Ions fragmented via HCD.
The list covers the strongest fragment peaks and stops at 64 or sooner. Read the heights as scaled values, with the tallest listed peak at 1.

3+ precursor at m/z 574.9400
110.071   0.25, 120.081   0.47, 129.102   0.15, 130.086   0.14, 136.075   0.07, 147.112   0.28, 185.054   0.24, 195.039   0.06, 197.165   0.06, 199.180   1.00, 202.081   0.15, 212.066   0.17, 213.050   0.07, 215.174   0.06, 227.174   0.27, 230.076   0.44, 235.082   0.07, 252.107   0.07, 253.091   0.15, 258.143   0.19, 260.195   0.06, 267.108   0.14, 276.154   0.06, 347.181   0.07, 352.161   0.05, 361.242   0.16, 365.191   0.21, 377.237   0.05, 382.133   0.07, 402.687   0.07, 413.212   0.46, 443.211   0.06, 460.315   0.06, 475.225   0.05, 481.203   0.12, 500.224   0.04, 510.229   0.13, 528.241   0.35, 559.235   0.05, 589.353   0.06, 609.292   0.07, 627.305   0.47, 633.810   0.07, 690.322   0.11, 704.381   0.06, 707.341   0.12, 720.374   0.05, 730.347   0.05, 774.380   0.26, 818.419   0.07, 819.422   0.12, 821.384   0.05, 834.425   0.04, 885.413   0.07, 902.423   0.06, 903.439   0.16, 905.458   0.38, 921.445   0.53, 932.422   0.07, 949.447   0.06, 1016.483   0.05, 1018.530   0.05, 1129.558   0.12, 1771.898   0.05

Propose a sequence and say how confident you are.
DNLNHLNQFVDHEK 99%

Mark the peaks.
147.112 y(1), 276.154 y(2), 413.212 y(3), 528.241 y(4), 627.305 y(5), 774.380 y(6), 902.423 y(7), 1016.483 y(8), 1129.558 y(9), 633.810 y(10)++, 230.076 b(2), 707.341 b(6), 821.384 b(7), 949.447 b(8), 475.225 b(8)++, 129.102 y(1)-H2O, 130.086 y(1)-NH3, 258.143 y(2)-H2O, 510.229 y(4)-H2O, 609.292 y(5)-H2O, 885.413 y(7)-NH3, 443.211 y(7)-NH3++, 500.224 y(8)-NH3++, 212.066 b(2)-H2O, 213.050 b(2)-NH3, 690.322 b(6)-NH3, 402.687 b(7)-NH3++, 932.422 b(8)-NH3, 202.081 a(2), 921.445 a(8), 252.107 internal NH, 253.091 internal DH, 267.108 internal HE, 352.161 internal VDH, 365.191 internal LNH, 382.133 internal DHE, 481.203 internal VDHE, 110.071 immonium H, 120.081 immonium F